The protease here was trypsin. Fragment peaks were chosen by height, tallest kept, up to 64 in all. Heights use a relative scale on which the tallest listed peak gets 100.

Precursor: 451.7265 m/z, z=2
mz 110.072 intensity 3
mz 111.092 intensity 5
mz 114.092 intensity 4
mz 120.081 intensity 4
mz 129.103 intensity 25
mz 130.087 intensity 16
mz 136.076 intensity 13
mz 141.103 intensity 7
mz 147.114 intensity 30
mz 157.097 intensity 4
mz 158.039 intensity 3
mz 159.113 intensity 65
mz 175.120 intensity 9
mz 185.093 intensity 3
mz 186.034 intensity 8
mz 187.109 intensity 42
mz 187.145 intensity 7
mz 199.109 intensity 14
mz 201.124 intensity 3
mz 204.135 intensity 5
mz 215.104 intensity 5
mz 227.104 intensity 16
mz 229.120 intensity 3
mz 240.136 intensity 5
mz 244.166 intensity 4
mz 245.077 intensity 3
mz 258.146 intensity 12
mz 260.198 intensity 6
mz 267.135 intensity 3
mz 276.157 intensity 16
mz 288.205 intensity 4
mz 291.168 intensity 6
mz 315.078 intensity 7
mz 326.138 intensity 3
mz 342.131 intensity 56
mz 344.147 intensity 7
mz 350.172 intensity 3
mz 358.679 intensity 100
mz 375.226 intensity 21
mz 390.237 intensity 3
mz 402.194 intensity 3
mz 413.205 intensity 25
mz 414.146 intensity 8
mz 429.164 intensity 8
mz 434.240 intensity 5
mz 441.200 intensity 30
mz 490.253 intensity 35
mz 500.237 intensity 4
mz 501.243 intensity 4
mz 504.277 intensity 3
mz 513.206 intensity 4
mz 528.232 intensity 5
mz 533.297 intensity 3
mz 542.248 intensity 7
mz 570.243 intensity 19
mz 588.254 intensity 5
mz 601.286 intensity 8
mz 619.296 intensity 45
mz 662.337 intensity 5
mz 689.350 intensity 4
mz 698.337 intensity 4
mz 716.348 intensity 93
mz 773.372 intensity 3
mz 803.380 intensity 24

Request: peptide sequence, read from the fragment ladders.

For the precursor at m/z 451.7265 in charge state 2+, the neutral mass is 901.438 Da.

y series, read from the C-terminus, starting from water plus a proton (19.018):
y1 147.114: +128.096 = K
y2 276.157: +129.043 = E
y3 375.226: +99.069 = V
y4 490.253: +115.027 = D
y5 619.296: +129.043 = E
y6 716.348: +97.052 = P
y7 803.380: +87.032 = S
Step from the final y ion to the whole peptide (MH+): 99.07 = V

Stepping through the b ions from the N-terminus, beginning from a proton (1.007):
b2 187.109: +186.102 = a mass that would fit S + V
b4 413.205: +226.096 = a mass that would fit E + P
b5 528.232: +115.027 = D
Interval from the last b ion to the full peptide (MH+ less H2O): 356.20 = residues not identified by this step

For the matched peptide, VSPEDVEK, the calculated mass is 901.439 Da.

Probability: 0.99
Annotation: 358.679 [y6^2], 716.348 [y6], 159.113 [a2], 342.131 [internal-PED], 619.296 [y5], 187.109 [b2], 490.253 [y4], 441.200 [internal-PEDV], 147.114 [y1], 129.103 [y1-H2O], 413.205 [b4], 803.380 [y7], 375.226 [y3], 570.243 [internal-PEDVE], 227.104 [internal-PE], 130.087 [y1-NH3], 276.157 [y2], 199.109 [internal-PE-CO], 258.146 [y2-H2O], 429.164 [internal-SPED], 601.286 [y5-H2O], 344.147 [internal-EDV], 528.232 [b5], 215.104 [internal-DV], 157.097 [internal-SP-CO], 698.337 [y6-H2O], 500.237 [a5], 245.077 [internal-ED], 229.120 [internal-VE], 185.093 [internal-SP], 402.194 [y7^2], 201.124 [internal-VE-CO], 326.138 [internal-EDV-H2O]